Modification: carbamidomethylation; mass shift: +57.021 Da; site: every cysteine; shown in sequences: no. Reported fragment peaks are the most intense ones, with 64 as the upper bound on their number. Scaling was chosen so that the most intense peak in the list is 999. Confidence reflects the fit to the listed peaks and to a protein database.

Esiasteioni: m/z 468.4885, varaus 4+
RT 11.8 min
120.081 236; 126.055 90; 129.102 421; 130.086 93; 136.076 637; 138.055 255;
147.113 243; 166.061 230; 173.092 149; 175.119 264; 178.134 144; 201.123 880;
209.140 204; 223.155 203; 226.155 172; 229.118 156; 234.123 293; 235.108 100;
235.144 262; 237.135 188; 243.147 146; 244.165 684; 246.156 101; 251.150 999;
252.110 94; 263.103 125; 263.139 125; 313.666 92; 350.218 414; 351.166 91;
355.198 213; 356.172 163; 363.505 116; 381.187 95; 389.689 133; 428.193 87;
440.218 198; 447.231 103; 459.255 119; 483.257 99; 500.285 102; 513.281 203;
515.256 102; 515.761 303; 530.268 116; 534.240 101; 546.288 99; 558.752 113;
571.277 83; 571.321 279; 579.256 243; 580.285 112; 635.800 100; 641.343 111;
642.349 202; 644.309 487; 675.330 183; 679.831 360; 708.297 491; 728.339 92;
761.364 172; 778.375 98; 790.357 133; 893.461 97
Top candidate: LHVYAGAEHNHAAQQPK
Probability correct: 99%
Modifications: none
Calculated monoisotopic mass: 1869.9234 Da
Precursor mass error: +0.8 ppm
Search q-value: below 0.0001
Stretches of unproven order: N10-A12
Ion assignments: 129.102 [y1-H2O] | 130.086 [y1-NH3] | 136.076 [imm Y] | 147.113 [y1] | 209.140 [HV-CO internal] | 223.155 [a2] | 226.155 [y2-H2O] | 235.108 [YA internal] | 235.144 [VY-CO internal] | 237.135 [HV internal] | 244.165 [y2] | 251.150 [b2] | 252.110 [HN internal] | 263.139 [VY internal] | 350.218 [b3] | 355.198 [y3-NH3] | 381.187 [y14++++] | 440.218 [y16++++] | 447.231 [y8++] | 483.257 [y4-NH3] | 500.285 [y4] | 513.281 [b4] | 515.761 [y9++] | 571.277 [y10-H2O++] | 571.321 [y5] | 580.285 [y10++] | 635.800 [y12-NH3++] | 641.343 [b6] | 644.309 [y12++] | 679.831 [y13++] | 761.364 [y14++] | 893.461 [y8]

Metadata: Experimental condition: organism: human gut microbiota; material: fecal microbes (stool). The digesting enzyme was trypsin. The instrument was Orbitrap Fusion, and the fragmentation method was HCD.